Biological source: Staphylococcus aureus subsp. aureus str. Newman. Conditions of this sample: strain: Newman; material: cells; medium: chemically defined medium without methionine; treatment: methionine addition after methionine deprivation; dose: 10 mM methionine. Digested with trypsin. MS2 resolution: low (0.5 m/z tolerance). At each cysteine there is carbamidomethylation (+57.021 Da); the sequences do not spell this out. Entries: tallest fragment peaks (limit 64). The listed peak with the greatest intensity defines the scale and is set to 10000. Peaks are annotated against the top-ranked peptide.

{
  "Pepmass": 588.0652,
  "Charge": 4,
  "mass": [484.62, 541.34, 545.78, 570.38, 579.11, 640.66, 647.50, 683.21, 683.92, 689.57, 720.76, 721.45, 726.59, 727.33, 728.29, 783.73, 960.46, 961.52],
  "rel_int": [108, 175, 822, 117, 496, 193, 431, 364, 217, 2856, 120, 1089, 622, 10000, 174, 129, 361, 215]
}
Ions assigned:
* 647.50 = y10^2
* 683.21 = y11^2
* 726.59 = y12^2
* 960.46 = y16^2
* 689.57 = y17^3
* 727.33 = y18^3
* 721.45 = y18-H2O^3 or y18-NH3^3
Likeliest peptide: GIIFK[+8.0142]DTDSALQENEELFK[+8.0142]K[+8.0142] (confidence 0.80)